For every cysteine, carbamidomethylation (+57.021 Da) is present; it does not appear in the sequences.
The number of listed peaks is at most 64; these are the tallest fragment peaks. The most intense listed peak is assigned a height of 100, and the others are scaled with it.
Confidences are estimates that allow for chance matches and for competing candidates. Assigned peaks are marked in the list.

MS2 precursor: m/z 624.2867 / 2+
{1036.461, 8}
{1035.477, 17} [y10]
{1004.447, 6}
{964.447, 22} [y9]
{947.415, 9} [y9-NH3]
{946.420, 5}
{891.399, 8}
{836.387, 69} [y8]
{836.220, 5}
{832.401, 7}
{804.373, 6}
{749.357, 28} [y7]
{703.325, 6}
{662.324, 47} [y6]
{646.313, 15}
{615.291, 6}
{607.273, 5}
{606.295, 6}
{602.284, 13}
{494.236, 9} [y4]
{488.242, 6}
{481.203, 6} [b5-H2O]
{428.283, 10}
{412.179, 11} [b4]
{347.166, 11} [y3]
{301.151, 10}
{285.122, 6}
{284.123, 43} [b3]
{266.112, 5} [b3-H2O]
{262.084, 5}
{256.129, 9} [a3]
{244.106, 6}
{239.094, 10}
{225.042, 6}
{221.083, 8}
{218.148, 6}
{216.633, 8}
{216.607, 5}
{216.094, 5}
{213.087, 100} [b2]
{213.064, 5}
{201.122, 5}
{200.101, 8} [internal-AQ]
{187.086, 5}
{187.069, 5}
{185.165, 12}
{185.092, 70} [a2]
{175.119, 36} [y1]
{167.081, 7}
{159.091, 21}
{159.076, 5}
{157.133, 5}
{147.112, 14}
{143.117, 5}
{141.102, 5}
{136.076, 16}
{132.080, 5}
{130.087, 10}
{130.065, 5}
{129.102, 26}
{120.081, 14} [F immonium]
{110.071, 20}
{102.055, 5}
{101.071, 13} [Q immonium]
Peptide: (+26)-DAAQSSPAFGDR 85%; alternatively anything else 15%
Modifications: an acetaldehyde adduct on the N-terminus
Share of listed intensity explained: 59%
Bonds covered: 8 of 11
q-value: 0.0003
Source protein: Delta-aminolevulinic acid dehydratase (Alad, P10518)
Position in protein: 210-221
Organism: Mus musculus
Residues the ladder does not order: D1-A2, P7-A8, G10-D11

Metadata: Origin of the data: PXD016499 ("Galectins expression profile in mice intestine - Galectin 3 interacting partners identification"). Derived from Mus musculus. Conditions of this sample: strain: C57BL/6; material: jejunum enterocytes. The proteins were cleaved with trypsin. Precursors were fragmented using HCD.